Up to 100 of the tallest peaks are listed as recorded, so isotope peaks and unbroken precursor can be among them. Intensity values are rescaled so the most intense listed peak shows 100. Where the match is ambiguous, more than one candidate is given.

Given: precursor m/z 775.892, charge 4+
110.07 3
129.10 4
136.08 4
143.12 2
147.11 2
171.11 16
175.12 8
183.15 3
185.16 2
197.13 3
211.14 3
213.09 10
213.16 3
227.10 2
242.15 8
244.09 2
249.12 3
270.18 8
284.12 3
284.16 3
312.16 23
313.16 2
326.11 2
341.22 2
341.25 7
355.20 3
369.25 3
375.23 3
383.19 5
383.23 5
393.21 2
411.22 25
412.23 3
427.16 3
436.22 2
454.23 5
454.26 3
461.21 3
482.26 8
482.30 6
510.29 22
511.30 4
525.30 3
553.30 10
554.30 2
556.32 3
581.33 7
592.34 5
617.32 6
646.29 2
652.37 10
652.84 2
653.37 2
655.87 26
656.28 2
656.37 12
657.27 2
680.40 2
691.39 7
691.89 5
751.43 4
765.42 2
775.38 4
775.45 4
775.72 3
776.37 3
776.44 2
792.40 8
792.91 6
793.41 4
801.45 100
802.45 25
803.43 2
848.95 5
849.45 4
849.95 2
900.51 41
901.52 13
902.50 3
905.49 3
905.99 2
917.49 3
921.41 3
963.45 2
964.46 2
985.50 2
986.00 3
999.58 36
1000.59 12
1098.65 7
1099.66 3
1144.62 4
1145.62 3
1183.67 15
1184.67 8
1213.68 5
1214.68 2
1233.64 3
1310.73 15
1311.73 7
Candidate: APEIHM[+15.9949]PEPLC[+57.0215]LIGSTEGHLVTNQEALK, 0.90
Mods: oxidation on M6 and carbamidomethylation on C11 | Monoisotopic mass: 3099.5369 Da | Explained intensity: 14% | From protein: Guanylate-binding protein 5 (Gbp5, Q8CFB4) | Protein positions: 2-29 | Organism: Mus musculus | Measured neutral mass: 3099.539 Da
Fragment assignments:
ion	m/z
b4	411.22
y15²⁺	792.40
y15²⁺ isotope	792.91
y16²⁺	848.95
a4	383.23
y16²⁺ isotope	849.45
y15²⁺ 2nd isotope	793.41
y1-H2O	129.10
y17²⁺	905.49
b4 isotope	412.23
y8	902.50
y18²⁺ isotope	986.00
b8	921.41
b8²⁺	461.21
immonium H	110.07
y1	147.11
y18²⁺	985.50
y16²⁺ 2nd isotope	849.95
y17²⁺ isotope	905.99
b11²⁺	646.29
y7	803.43
b4-H2O	393.21
Likely co-fragmented peptide: VAAPDVVVPTLDTVR/2 at m/z 776.44, with b2 171.11, y1 175.12, b3 242.15, y3 375.23, b5 454.23, b6 553.30, b7 652.37, b8 751.43, y7 801.45, y8 900.51, y9 999.58, y10 1098.65, y11 1213.68, y12 1310.73

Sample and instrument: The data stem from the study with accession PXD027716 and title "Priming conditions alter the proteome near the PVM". Source species: Mus musculus. Experimental condition: strain: T. gondii ME49 expressing GFP and luciferase; material: bone marrow-derived dendritic cells; treatment: Toxoplasma gondii infection; time: 2 h post-infection. Proteolytic enzyme: trypsin. The measurements used Q Exactive HF as the mass spectrometer and HCD for fragmentation.